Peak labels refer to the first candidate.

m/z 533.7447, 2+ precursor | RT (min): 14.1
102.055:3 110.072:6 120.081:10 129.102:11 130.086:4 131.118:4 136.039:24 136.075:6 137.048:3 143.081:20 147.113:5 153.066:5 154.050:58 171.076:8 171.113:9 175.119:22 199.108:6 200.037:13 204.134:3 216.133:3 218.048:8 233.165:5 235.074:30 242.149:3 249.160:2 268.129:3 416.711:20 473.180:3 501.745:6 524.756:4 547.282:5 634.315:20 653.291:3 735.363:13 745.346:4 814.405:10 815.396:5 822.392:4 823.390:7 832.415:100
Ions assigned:
m/z 832.415: y8
m/z 235.074: b2
m/z 175.119: y1
m/z 634.315: y6
m/z 416.711: y8++
m/z 735.363: y7
m/z 814.405: y8-H2O
m/z 171.113: internal PT-CO
m/z 171.076: b2-CH4SO
m/z 199.108: internal PT
m/z 501.745: precursor-CH4SO++
m/z 815.396: y8-NH3
m/z 547.282: y5
m/z 268.129: b3-CH4SO
Best match: SM(ox)PTSGSLDR
Certainty: 99%
Precursor error: -1.1 ppm
Intensity explained: 54%
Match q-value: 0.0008
Observed mass: 1065.475 Da
Residues the ladder does not order: S1-M2, G6-D9

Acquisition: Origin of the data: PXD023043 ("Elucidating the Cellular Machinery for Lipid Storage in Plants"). Sampled organism(s): Nicotiana benthamiana. The sample: material: leaf GFP affinity capture eluate; extract: GFP-Trap pull-down, in-gel trypsin digest. Proteolysis was carried out with trypsin. What were the spectra measured on? Q Exactive.